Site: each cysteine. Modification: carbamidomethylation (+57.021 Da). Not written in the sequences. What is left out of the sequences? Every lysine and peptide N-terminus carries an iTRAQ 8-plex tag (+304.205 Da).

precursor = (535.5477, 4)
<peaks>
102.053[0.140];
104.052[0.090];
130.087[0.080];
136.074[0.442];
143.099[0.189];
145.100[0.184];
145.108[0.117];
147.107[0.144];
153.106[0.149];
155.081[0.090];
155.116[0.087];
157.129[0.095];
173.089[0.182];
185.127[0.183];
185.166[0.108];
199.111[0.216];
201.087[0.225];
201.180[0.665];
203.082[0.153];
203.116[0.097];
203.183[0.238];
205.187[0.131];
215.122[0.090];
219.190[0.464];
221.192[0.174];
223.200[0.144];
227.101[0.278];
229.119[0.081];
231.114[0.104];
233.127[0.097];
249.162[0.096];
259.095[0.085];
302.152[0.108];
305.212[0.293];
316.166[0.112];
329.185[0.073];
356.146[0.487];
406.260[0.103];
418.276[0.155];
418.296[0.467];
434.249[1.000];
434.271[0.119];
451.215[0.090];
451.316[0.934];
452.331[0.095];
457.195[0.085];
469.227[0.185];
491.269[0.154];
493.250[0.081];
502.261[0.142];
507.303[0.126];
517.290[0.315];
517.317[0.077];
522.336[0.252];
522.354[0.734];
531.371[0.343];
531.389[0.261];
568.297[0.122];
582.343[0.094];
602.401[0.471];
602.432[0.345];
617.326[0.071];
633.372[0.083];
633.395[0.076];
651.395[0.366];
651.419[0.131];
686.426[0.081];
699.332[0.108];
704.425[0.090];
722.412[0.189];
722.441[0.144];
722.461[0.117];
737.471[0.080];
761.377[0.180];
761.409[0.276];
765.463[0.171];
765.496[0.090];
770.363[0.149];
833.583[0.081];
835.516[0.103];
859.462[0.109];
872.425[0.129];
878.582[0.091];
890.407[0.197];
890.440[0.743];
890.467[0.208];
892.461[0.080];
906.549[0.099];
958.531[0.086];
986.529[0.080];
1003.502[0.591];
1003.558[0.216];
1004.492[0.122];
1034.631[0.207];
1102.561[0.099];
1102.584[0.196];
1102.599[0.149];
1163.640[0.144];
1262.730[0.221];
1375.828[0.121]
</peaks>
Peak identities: 102.05 -> imm. E; 104.05 -> imm. M; 302.15 -> internal VMA; 305.21 -> tag ion; 316.17 -> internal MAL; 356.15 -> internal PEE; 406.26 -> a1; 434.25 -> b1; 451.32 -> y1; 457.20 -> internal TPEE; 469.23 -> internal PEEL; 507.30 -> a2; 517.29 -> b2-H2O; 522.35 -> y2; 568.30 -> internal PEELV; 633.40 -> y3-H2O; 651.40 -> y3; 699.33 -> internal PEELVM; 704.43 -> y4-H2O; 722.44 -> y4; 761.41 -> b4; 835.52 -> y5; 872.43 -> b5-H2O; 890.44 -> b5; 906.55 -> y6; 1102.60 -> b7
What it could be: {"ETPEELVMALAEAK": "99%"}
Chemical formula: C80[13C]14H159N21[15N]2O30S
Precursor mass error: -6.4 ppm
Share of listed intensity explained: 36%
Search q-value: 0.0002
Observed mass: 2138.162 Da
Order not shown by the fragments: T2-E4, L6-V7

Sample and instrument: The sample originates from Arachis hypogaea. The sample: run type: fraction series; material: shell; extract: high-pH reversed-phase peptide fraction; itraq channels: mixed treatment conditions. Protease for the digest: trypsin. Mass spectrometer used: TripleTOF 5600.